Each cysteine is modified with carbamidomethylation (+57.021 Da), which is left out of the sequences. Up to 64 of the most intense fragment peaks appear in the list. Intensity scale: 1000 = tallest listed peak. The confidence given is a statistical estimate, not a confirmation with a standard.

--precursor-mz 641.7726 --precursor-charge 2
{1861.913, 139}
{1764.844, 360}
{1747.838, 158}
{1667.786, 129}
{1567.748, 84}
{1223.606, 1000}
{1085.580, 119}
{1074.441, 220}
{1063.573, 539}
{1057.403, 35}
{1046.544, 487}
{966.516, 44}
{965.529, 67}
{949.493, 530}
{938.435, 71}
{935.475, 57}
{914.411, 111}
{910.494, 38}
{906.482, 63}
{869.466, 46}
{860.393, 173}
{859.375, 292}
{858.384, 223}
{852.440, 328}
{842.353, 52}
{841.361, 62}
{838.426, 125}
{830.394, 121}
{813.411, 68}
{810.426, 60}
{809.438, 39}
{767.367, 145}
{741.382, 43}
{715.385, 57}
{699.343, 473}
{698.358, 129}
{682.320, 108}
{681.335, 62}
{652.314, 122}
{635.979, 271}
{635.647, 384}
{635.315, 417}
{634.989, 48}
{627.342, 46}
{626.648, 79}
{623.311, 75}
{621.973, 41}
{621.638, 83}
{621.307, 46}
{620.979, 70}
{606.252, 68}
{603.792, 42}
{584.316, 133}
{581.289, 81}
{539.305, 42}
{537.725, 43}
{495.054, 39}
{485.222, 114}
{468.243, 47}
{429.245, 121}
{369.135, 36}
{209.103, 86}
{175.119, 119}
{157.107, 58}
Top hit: AHCFDHNPER
Chance of being right: 0.90
Modifications: only the fixed ones
Formula: C53H75N19O17S
Precursor error: -0.2 ppm
Intensity explained: 9%
Bond coverage: 5 of 9
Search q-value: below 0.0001
Precursor neutral mass: 1281.531 Da
Explained peaks: 157.107 (y1-H2O), 175.119 (y1), 209.103 (b2), 369.135 (b3), 537.725 (y8²⁺), 606.252 (y9²⁺), 652.314 (y5), 914.411 (y7), 1074.441 (y8)

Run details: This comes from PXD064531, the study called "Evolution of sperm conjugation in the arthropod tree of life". Sample conditions: organism: Cuerna striata; material: spermatostyles (pooled from several males); extract: SDS-PAGE gel slice, in-gel tryptic digest; fraction: gel slice 2. The enzyme used for digestion was trypsin. Tandem mass spectra were obtained on Orbitrap Fusion Lumos.